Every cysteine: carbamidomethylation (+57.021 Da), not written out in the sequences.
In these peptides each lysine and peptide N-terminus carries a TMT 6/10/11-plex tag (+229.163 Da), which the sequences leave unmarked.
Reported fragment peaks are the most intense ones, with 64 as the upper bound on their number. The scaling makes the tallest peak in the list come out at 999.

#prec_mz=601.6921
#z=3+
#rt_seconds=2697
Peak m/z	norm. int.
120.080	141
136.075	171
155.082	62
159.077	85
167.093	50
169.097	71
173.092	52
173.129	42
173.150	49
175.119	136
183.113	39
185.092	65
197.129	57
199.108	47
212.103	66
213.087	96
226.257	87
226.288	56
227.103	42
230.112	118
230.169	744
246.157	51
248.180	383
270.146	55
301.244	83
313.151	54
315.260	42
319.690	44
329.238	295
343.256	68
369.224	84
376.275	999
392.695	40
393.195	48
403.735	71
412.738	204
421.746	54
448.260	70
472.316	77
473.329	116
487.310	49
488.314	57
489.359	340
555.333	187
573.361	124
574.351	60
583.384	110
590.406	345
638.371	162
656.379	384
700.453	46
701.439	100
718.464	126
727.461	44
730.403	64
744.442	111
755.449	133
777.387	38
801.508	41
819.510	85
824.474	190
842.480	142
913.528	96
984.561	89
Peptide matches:
  VPETVSAATQTIK | 99%
Precursor error: -0.6 ppm
Share of listed intensity explained: 61%
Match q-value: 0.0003
Protein's organism: Homo sapiens
Neutral mass: 1802.054 Da
Order not fixed by the main ion series: P2-E3
Fragment assignments:
155.082 internal AT-H2O
159.077 internal SA
173.092 internal AT
199.108 internal PE-CO
212.103 internal TQ-H2O
227.103 internal PE
230.112 internal TQ
230.169 tag ion
301.244 a1
329.238 b1
376.275 y1
489.359 y2
555.333 b3
574.351 y9++
590.406 y3
638.371 b4-H2O
656.379 b4
700.453 y4-H2O
701.439 y4-NH3
718.464 y4
755.449 b5
801.508 y5-H2O
819.510 y5
824.474 b6-H2O
842.480 b6
984.561 b8

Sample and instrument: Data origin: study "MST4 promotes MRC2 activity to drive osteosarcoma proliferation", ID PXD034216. Organism of origin: Homo sapiens. Sample details: strain: SaOS-2; material: osteosarcoma cells; tmt mix: MST4 overexpression and empty vector control, three replicates each. Protein cleavage by trypsin. Spectra were acquired by HCD fragmentation; the instrument was Orbitrap Fusion.